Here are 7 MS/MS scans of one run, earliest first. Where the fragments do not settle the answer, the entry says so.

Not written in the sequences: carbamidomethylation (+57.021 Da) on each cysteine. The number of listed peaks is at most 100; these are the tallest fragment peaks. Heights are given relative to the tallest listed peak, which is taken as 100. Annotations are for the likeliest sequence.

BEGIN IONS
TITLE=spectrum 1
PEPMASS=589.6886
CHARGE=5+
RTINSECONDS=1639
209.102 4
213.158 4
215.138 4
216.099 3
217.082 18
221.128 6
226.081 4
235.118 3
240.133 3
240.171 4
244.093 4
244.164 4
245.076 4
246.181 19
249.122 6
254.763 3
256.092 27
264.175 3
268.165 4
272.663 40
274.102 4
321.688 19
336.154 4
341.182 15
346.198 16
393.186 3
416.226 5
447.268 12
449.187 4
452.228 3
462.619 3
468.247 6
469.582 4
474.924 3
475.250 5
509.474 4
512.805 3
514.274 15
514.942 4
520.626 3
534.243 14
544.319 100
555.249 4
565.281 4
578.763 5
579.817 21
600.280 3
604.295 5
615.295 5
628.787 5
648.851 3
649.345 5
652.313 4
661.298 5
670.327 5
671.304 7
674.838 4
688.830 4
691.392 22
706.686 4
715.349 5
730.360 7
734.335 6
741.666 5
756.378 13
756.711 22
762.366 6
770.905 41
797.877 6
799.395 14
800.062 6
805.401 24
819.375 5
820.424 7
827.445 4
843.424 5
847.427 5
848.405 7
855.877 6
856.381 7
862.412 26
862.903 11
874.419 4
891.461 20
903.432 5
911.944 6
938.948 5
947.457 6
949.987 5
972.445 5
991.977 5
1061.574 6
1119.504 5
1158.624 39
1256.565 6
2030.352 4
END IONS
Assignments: 447.268 y4+; 544.319 y5+ +P; 272.663 y5++; 691.392 y6+ +F; 346.198 y6++; 820.424 y7+ +E; 891.461 y8+ +A; 1061.574 y10+ +GI; 1158.624 y11+ +P; 579.817 y11++; 847.427 y16++; 565.281 y16+++; 911.944 y17++ +E; 756.378 y21+++; 805.401 y22+++ +F; 274.102 b3+ +GSE; 862.412 b25+++; 903.432 y17-NH3++; 256.092 b3-H2O+; 661.298 b13-NH3++; 216.099 internal TN; 217.082 internal SE; 221.128 internal FT-CO; 235.118 internal HP; 249.122 internal FT; 268.165 internal PGI; 449.187 internal SSHH; 468.247 internal PGIAE; 756.711 y21+++ iso1
Best match: GSESGIFTNTKESSSHHPGIAEFPSRGK
Probability: 90%

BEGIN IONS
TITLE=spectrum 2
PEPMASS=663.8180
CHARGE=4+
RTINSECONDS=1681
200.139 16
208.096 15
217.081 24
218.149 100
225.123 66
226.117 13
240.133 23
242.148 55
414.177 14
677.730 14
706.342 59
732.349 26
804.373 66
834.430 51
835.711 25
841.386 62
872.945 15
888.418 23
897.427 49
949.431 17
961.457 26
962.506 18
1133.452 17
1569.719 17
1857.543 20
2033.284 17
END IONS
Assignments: 218.149 y2+ +AK; 706.342 y6+; 834.430 y7+ +K; 897.427 y15++; 732.349 y19+++; 804.373 y21+++ +SE; 242.148 b2+ +LQ; 200.139 y2-H2O+; 888.418 y15-H2O++; 225.123 b2-NH3+; 217.081 internal SE
Best match: LQSEDSAKTEEVDEEKKMVEEAK
Probability: 90%

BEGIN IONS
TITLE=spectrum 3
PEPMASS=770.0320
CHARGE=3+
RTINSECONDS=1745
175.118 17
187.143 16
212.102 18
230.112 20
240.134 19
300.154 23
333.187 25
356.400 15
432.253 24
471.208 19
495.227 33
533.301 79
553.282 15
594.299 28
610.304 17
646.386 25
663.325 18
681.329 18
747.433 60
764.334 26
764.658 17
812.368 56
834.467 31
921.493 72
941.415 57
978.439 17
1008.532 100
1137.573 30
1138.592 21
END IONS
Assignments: 175.118 y1+ +R; 333.187 y3+ +AS; 432.253 y4+ +V; 533.301 y5+ +T; 646.386 y6+ +L; 747.433 y7+ +T; 834.467 y8+ +S; 921.493 y9+ +S; 1008.532 y10+ +S; 1137.573 y11+ +E; 230.112 b3+ +AGT; 495.227 b5+ +HQ; 594.299 b6+ +V; 681.329 b7+ +S; 812.368 b8+ +M; 941.415 b9+ +E; 471.208 b9++; 212.102 b3-H2O+; 663.325 b7-H2O+
Best match: AGTHQVSMETQESSSTLTVASR at M+1
Probability: 90%

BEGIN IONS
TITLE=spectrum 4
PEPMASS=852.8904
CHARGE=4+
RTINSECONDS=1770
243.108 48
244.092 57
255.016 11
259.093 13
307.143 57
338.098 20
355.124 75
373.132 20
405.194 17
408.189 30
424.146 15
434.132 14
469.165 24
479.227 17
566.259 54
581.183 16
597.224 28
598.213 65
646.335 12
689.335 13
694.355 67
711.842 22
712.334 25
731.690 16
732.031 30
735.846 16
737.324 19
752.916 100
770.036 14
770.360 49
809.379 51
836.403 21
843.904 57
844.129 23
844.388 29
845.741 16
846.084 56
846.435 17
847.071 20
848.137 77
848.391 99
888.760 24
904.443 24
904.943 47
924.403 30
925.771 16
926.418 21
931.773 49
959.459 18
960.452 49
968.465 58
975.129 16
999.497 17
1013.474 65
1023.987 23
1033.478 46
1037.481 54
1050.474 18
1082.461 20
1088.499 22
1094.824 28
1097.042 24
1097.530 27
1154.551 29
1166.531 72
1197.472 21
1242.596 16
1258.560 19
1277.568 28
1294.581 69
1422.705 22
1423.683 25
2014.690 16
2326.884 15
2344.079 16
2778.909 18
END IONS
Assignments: 307.143 y2+ +CK; 408.189 y3+ +T; 479.227 y4+ +A; 566.259 y5+ +S; 694.355 y6+ +K; 809.379 y7+ +D; 405.194 y7++; 924.403 y8+ +D; 1037.481 y9+ +L; 1166.531 y10+ +E; 1294.581 y11+ +Q; 1422.705 y12+ +K; 711.842 y12++; 904.443 y16++; 968.465 y17++ +Q; 1097.042 y19++ +KE; 731.690 y19+++; 1154.551 y20++ +D; 770.036 y20+++; 845.741 y22+++ +NL; 888.760 y23+++ +E; 931.773 y24+++ +E; 243.108 b2+ +QN; 1277.568 y11-NH3+; 959.459 y17-H2O++; 1023.987 y18-H2O++; 355.124 b3-NH3+; 469.165 b4-NH3+; 597.224 b5-H2O+; 598.213 b5-NH3+; 1197.472 b10-H2O+; 848.137 p-H2O++++; 848.391 p-NH3++++; 244.092 internal NE; 259.093 internal EE; 373.132 internal ENE; 732.031 y19+++ iso1; 904.943 y16++ iso1
Best match: QNENEEENLDKEQTGNLKQELDDKSATCK at M+1
Probability: 80%
Other possibilities: Q[Deamidated]NENEEENLDKEQTGNLKQELDDKSATCK (5%)

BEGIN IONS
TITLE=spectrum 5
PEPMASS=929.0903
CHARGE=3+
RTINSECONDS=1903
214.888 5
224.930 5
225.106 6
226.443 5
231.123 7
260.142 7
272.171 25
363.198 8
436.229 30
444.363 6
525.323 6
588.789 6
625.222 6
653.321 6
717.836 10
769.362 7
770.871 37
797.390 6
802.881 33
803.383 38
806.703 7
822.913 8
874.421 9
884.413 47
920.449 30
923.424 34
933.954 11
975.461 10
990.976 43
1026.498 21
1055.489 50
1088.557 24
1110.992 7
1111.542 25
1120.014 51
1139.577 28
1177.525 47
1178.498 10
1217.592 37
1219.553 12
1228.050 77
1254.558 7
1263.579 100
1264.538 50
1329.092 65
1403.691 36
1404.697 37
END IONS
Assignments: 363.198 y3+ +STR; 588.789 y10++; 653.321 y11++ +E; 717.836 y12++ +E; 802.881 y14++ +GL; 884.413 y15++ +Y; 933.954 y16++ +V; 990.976 y17++ +N; 1055.489 y18++ +E; 1120.014 y19++ +E; 1177.525 y20++ +D; 1228.050 y21++ +T; 1263.579 y22++ +A; 1329.092 y23++ +M; 260.142 b2+ +KM; 1110.992 y19-H2O++; 1219.553 y21-NH3++; 1254.558 y22-H2O++; 923.424 p-NH3+++; 803.383 y14++ iso1
Best match: KMATDEENVYGLEENAQSRQESTR
Probability: 99%

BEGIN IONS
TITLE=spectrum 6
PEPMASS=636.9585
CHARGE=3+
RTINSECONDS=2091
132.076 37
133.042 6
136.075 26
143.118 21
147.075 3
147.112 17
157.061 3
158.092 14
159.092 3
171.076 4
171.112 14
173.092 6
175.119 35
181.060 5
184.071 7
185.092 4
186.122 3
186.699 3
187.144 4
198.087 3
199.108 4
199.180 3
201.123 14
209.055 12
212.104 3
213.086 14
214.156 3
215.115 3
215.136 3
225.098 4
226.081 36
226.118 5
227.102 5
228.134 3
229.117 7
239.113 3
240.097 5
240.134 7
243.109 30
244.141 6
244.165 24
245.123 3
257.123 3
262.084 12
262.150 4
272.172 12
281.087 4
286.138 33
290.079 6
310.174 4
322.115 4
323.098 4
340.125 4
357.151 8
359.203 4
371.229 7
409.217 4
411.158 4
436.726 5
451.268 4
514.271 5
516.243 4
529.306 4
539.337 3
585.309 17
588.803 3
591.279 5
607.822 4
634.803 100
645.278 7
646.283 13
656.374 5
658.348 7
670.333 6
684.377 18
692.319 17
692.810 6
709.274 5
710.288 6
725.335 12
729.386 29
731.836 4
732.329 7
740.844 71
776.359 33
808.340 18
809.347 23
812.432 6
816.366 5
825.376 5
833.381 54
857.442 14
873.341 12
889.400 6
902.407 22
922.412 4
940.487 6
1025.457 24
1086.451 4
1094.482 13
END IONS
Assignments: 175.119 y1+ +R; 262.150 y2+ +S; 409.217 y3+ +F; 670.333 y5+ +NF; 1025.457 y8+ +PEE; 591.279 y9++ +R; 634.803 y10++ +S; 692.319 y11++ +D; 740.844 y12++ +P; 776.359 y13++ +A; 833.381 y14++ +N; 243.109 b2+ +NQ; 357.151 b3+ +N; 158.092 y1-NH3+; 244.141 y2-H2O+; 245.123 y2-NH3+; 731.836 y12-H2O++; 732.329 y12-NH3++; 225.098 b2-H2O+; 226.081 b2-NH3+; 340.125 b3-NH3+; 411.158 b4-NH3+; 215.115 a2+; 185.092 internal PD-CO; 199.108 internal PE-CO; 213.086 internal PD; 227.102 internal PE
Best match: NQNAPDSRPEENFFSR at M+1
Probability: 90%

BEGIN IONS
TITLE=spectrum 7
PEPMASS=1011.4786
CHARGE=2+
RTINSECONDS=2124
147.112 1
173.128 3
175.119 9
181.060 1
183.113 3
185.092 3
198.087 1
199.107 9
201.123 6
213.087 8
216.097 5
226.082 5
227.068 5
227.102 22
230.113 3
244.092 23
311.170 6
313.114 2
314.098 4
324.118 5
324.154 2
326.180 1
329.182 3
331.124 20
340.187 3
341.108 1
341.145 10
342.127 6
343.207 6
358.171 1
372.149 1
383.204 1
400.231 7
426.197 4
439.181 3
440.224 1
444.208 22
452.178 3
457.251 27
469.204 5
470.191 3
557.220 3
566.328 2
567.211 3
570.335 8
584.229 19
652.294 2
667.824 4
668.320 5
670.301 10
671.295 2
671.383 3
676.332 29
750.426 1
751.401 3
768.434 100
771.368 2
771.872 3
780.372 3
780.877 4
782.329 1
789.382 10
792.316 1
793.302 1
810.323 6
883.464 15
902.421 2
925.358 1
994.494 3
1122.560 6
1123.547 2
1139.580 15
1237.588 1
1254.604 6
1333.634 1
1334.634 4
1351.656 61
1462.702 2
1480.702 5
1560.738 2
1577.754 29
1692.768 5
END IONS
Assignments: 175.119 y1+ +R; 343.207 y3+ +PA; 400.231 y4+ +G; 457.251 y5+ +G; 570.335 y6+ +L; 671.383 y7+ +T; 768.434 y8+ +P; 883.464 y9+ +D; 1139.580 y11+ +QQ; 1254.604 y12+ +D; 1351.656 y13+ +P; 676.332 y13++; 1480.702 y14+ +E; 1577.754 y15+ +P; 789.382 y15++; 1692.768 y16+ +D; 201.123 b2+ +LS; 329.182 b3+ +Q; 444.208 b4+ +D; 670.301 b6+ +PE; 326.180 y3-NH3+; 383.204 y4-NH3+; 440.224 y5-NH3+; 750.426 y8-H2O+; 994.494 y10-NH3+; 1122.560 y11-NH3+; 1237.588 y12-NH3+; 1334.634 y13-NH3+; 667.824 y13-NH3++; 1462.702 y14-H2O+; 1560.738 y15-NH3+; 780.372 y15-H2O++; 183.113 b2-H2O+; 311.170 b3-H2O+; 426.197 b4-H2O+; 652.294 b6-H2O+; 173.128 a2+; 185.092 internal DP-CO; 198.087 internal SQ-H2O; 199.107 internal PT; 213.087 internal DP; 216.097 internal SQ; 227.102 internal PE; 244.092 internal QD; 313.114 internal SQD-H2O; 324.118 internal DPE-H2O; 324.154 internal PEP; 331.124 internal SQD; 341.145 internal QDP; 342.127 internal DPE; 372.149 internal DQQ; 439.181 internal DPEP; 469.204 internal PDQQ; 470.191 internal QDPE; 584.229 internal PDQQD; 668.320 y13-NH3++ iso1; 780.877 y15-H2O++ iso1
Best match: LSQDPEPDQQDPTLGGPAR at M+1
Probability: 90%

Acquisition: The sample originates from Homo sapiens. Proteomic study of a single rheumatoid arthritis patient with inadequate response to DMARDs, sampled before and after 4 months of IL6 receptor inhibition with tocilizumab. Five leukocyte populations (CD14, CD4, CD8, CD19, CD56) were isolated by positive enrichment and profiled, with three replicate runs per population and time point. Experimental condition: clinical group: rheumatoid arthritis; material: CD4+ T cells; treatment: tocilizumab; time: 4 months; method: LC-MS/MS Q Exactive. Digestion was done with trypsin. Note that fragmentation was by HCD.